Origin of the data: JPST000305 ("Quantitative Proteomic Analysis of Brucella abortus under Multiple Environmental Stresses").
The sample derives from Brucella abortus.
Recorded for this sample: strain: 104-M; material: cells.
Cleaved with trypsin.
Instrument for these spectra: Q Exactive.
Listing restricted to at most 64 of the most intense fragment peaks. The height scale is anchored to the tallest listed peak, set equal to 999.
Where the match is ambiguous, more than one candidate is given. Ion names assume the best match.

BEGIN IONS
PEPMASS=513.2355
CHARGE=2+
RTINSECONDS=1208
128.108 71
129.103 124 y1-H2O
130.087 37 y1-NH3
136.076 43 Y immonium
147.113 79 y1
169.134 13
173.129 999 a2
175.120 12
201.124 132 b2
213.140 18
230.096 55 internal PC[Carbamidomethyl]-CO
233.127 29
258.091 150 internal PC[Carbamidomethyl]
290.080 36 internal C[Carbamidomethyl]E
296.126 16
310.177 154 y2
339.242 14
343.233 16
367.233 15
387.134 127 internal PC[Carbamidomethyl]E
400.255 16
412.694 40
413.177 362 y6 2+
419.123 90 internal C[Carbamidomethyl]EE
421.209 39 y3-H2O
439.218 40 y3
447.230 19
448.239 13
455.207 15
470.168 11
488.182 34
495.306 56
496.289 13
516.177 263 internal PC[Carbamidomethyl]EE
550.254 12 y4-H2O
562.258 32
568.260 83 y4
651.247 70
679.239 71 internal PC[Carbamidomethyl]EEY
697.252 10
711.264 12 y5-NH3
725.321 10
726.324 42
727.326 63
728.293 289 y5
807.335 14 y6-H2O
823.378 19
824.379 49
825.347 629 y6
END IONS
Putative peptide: TVPC[Carbamidomethyl]EEYK
Estimated confidence: secure, 99%
PTMs: carbamidomethylation on C4
Formula: C44H68N10O16S
Calculated monoisotopic mass: 1024.4535 Da
Precursor error: +2.8 ppm
Matched intensity: 84%
Backbone bonds with an ion: 6 of 7
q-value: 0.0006
Protein's organism: Brucella abortus
Stretches of unproven order: T1-V2